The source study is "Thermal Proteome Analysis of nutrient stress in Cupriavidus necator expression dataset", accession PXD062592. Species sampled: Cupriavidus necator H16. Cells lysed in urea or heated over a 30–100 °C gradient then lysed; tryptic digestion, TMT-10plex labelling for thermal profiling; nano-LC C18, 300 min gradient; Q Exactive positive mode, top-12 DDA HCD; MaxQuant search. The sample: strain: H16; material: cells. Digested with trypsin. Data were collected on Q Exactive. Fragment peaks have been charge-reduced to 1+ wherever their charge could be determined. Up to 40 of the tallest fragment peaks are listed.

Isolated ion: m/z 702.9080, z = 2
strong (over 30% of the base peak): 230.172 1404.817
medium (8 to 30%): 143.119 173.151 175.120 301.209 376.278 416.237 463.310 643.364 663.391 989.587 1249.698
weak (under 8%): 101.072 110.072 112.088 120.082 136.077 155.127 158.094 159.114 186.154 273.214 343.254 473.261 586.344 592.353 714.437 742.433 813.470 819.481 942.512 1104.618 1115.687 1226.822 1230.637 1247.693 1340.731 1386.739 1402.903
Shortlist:
1. (tmt)-ADGLGVAESK(tmt): 0.99
Modified residues: a TMT 6/10/11-plex tag on the N-terminus and a TMT 6/10/11-plex tag on K10
Molecular formula: C55[13C]8H107N13[15N]2O20
Calculated mass: 1403.8026 Da
Error: -0.8 ppm
Matched intensity: 68%
Source protein: D-2-hydroxyacid dehydrogenase family protein (serA1, Q0K5F3)
Neutral mass: 1403.801 Da
Assigned peaks: 230.17: intact tag | 273.21: a1 | 301.21: b1 | 376.28: y1 | 416.24: b2 | 463.31: y2 | 473.26: b3 | 586.34: b4 | 592.35: y3 | 643.36: b5 | 663.39: y4 | 714.44: a6 | 742.43: b6 | 813.47: b7 | 819.48: y6 | 942.51: b8 | 989.59: y8 | 1104.62: y9 | 1404.82: prec